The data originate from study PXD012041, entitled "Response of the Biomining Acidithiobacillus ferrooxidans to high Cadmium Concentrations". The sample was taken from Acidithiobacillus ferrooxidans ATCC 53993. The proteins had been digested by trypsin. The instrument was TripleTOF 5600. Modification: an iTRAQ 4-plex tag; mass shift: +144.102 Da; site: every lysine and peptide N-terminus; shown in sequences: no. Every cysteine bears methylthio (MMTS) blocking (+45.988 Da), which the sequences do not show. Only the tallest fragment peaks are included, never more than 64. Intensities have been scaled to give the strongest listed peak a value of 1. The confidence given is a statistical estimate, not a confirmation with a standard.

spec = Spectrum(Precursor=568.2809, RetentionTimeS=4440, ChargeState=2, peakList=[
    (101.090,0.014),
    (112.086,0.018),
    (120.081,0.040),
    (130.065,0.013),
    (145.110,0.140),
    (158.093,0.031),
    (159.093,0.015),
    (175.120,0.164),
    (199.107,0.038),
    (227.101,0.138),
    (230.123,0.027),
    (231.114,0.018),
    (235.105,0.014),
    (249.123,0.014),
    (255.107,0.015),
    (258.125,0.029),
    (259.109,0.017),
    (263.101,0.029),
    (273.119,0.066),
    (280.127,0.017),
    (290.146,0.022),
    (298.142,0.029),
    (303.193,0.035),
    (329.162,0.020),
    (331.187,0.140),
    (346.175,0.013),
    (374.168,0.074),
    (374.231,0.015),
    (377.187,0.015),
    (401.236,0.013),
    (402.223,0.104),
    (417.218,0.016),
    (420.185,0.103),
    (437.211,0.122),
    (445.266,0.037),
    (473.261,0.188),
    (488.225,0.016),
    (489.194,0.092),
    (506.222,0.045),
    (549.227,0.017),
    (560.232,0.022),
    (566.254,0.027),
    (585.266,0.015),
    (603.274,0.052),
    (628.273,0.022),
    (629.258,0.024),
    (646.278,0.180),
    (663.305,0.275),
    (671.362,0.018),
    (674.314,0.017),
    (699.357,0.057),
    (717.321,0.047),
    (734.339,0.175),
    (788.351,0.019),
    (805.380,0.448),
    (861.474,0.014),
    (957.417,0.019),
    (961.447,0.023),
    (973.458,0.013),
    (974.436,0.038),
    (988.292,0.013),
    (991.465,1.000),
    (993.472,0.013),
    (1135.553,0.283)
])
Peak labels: 175.12 y(1), 290.15 y(2), 437.21 y(3), 566.25 y(4), 663.31 y(5), 734.34 y(6), 805.38 y(7), 331.19 b(1), 402.22 b(2), 473.26 b(3), 699.36 b(5), 961.45 b(7), 158.09 y(1)-NH3, 273.12 y(2)-NH3, 420.19 y(3)-NH3, 549.23 y(4)-NH3, 646.28 y(5)-NH3, 717.32 y(6)-NH3, 788.35 y(7)-NH3, 303.19 a(1), 374.23 a(2), 445.27 a(3), 671.36 a(5), 1135.55 prec, 199.11 PE-CO internal, 227.10 PE internal, 235.11 FD-CO internal, 263.10 FD internal, 374.17 PEF internal, 489.19 PEFD internal, 112.09 imm(R-NH3), 120.08 imm(F), 159.09 imm(W), 145.11 intact tag
Candidate: WAAPEFDR
Assignment confidence: very high
PTMs: only the fixed ones
Calculated mass: 1134.5580 Da
Bond coverage: 7 of 7
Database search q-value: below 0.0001
Order taken from the database: none